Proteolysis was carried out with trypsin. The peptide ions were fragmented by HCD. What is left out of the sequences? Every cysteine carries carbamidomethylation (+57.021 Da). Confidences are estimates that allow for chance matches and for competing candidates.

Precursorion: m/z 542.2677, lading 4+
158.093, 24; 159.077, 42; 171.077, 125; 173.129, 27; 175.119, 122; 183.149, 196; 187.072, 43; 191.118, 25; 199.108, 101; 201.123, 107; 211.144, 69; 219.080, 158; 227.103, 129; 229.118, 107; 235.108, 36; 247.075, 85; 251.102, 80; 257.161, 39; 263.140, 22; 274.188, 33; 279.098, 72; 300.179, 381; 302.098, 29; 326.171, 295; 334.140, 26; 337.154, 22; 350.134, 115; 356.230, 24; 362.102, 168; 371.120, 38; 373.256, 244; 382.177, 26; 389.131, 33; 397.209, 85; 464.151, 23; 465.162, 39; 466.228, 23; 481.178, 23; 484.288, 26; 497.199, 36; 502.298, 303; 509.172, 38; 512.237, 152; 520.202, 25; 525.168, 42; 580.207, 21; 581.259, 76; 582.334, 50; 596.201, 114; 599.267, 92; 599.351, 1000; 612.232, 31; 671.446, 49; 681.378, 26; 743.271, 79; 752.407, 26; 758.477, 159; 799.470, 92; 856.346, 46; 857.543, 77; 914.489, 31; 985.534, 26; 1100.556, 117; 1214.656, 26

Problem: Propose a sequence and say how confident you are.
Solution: {"DMDYAFLPIDADSIPEVVR": "almost certain"}

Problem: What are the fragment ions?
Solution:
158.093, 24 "y1-NH3"; 159.077, 42 "internal-DA-CO"; 171.077, 125 "n/a"; 173.129, 27 "internal-SI-CO"; 175.119, 122 "y1"; 183.149, 196 "internal-LP-CO"; 187.072, 43 "internal-DA"; 191.118, 25 "n/a"; 199.108, 101 "internal-PE-CO"; 201.123, 107 "internal-SI"; 211.144, 69 "internal-LP"; 219.080, 158 "a2"; 227.103, 129 "internal-PE"; 229.118, 107 "internal-ID"; 235.108, 36 "internal-YA"; 247.075, 85 "b2"; 251.102, 80 "internal-DY-CO"; 257.161, 39 "y2-NH3"; 263.140, 22 "n/a"; 274.188, 33 "y2"; 279.098, 72 "internal-DY"; 300.179, 381 "y5^2+"; 302.098, 29 "internal-DAD"; 326.171, 295 "internal-PID"; 334.140, 26 "n/a"; 337.154, 22 "n/a"; 350.134, 115 "internal-DYA"; 356.230, 24 "y3-NH3"; 362.102, 168 "b3"; 371.120, 38 "n/a"; 373.256, 244 "y3"; 382.177, 26 "internal-YAF"; 389.131, 33 "internal-DADS"; 397.209, 85 "internal-PIDA"; 464.151, 23 "n/a"; 465.162, 39 "n/a"; 466.228, 23 "n/a"; 481.178, 23 "internal-MDYA"; 484.288, 26 "y4-H2O"; 497.199, 36 "internal-DYAF"; 502.298, 303 "y4"; 509.172, 38 "n/a"; 512.237, 152 "internal-PIDAD"; 520.202, 25 "n/a"; 525.168, 42 "b4"; 580.207, 21 "n/a"; 581.259, 76 "n/a"; 582.334, 50 "n/a"; 596.201, 114 "b5"; 599.267, 92 "internal-PIDADS"; 599.351, 1000 "y5"; 612.232, 31 "n/a"; 671.446, 49 "n/a"; 681.378, 26 "n/a"; 743.271, 79 "b6"; 752.407, 26 "n/a"; 758.477, 159 "n/a"; 799.470, 92 "y7"; 856.346, 46 "n/a"; 857.543, 77 "n/a"; 914.489, 31 "y8"; 985.534, 26 "y9"; 1100.556, 117 "y10"; 1214.656, 26 "n/a"

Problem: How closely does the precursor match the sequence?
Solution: With a calculated m/z of 542.2660, the error comes to +3.1 ppm.

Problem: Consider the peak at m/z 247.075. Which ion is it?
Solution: The identity of the m/z 247.075 peak is b2: the first 2 residues (DM), charge 1+.

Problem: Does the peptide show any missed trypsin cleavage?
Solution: No.

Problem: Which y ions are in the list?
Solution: y1, y2, y3, y4, y5, y7, y8, y9 and y10.